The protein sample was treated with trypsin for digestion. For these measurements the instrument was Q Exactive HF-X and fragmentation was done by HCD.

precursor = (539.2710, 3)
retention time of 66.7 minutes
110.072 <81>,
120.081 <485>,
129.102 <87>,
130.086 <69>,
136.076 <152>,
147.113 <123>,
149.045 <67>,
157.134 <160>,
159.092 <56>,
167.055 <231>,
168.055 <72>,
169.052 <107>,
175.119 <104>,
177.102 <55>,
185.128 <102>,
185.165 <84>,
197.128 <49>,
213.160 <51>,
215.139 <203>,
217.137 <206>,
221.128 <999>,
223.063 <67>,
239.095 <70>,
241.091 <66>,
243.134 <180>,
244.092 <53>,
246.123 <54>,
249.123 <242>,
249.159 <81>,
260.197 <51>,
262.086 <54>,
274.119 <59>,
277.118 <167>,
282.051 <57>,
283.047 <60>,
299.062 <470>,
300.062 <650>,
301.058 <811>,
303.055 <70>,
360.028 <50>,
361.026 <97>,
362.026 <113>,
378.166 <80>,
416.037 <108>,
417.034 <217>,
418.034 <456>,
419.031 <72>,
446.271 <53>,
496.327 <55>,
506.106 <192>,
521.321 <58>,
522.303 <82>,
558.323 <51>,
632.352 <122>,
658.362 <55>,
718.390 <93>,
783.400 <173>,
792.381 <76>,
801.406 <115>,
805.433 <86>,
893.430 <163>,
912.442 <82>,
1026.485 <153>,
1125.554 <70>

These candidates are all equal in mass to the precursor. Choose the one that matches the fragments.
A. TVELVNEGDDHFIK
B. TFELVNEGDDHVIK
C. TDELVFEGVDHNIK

Answer: B, TFELVNEGDDHVIK.

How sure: firm
Labelled peaks:
147.113: y1 +K
260.197: y2 +I
496.327: y4 +HV
783.400: y7 +GDD
912.442: y8 +E
1026.485: y9 +N
1125.554: y10 +V
249.123: b2 +TF
378.166: b3 +E
129.102: y1-18
130.086: y1-17
221.128: a2
110.072: imm(H)
120.081: imm(F)
Likely co-fragmented peptide: AITC(+57.02)WTIGR (2+, m/z 539.28): y1 175.119, b2 185.128, y4 446.271, y5 632.352, y6 792.381, y7 893.430